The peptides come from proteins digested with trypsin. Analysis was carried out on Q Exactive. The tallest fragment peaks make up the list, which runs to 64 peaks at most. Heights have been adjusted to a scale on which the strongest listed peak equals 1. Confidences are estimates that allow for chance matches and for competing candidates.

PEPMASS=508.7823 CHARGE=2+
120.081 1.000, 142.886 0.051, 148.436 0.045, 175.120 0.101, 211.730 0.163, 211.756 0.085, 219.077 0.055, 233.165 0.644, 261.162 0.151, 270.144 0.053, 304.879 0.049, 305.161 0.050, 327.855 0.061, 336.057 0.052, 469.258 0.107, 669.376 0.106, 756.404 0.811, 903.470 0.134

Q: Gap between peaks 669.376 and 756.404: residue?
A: A residue mass of 87.032, that of serine (S), matches the observed gap of 87.028.

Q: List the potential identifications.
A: LFSSLFFR, probability 99%

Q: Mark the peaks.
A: 120.081 (imm(F)); 175.120 (y1); 233.165 (a2); 261.162 (b2); 305.161 (y2-NH3); 469.258 (y3); 669.376 (y5); 756.404 (y6); 903.470 (y7)